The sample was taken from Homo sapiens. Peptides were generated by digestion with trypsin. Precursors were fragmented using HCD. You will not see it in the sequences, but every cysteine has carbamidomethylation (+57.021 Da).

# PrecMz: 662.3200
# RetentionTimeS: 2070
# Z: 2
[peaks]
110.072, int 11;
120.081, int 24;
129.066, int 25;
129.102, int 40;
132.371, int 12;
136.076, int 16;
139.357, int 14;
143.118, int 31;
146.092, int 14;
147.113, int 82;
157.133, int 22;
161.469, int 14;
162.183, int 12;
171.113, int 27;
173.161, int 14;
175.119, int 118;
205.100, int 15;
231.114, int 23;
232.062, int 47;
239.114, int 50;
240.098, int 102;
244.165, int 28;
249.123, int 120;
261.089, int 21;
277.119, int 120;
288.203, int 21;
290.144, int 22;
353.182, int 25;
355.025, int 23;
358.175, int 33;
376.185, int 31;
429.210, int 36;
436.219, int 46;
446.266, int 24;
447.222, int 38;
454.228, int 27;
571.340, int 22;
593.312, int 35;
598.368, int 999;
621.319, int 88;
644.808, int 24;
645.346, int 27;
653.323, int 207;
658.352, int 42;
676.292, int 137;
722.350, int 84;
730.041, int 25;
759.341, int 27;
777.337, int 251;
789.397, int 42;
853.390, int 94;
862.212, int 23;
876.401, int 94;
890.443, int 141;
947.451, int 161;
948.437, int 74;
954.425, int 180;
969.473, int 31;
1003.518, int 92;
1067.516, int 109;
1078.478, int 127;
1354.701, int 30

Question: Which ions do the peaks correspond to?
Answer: 175.119 = y1 +R; 288.203 = y2 +L; 446.266 = y4 +SA; 593.312 = y5 +M[Oxidation]; 722.350 = y6 +E; 853.390 = y7 +M; 954.425 = y8 +T; 1067.516 = y9 +I; 658.352 = y6-CH4SO; 789.397 = y7-CH4SO; 890.443 = y8-CH4SO; 1003.518 = y9-CH4SO; 239.114 = b2-H2O; 240.098 = b2-NH3; 353.182 = b3-NH3; 454.228 = b4-NH3; 653.323 = parent-H2O 2+

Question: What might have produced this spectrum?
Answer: QQITMEM[Oxidation]SALR (90%)

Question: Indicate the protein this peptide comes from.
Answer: Zinc finger protein 106 (ZNF106, Q9H2Y7), residues 1096 to 1106.

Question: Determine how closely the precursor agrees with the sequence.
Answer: Theoretical m/z = 662.3234, thus error = -5.1 ppm.

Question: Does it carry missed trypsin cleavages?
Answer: None were missed.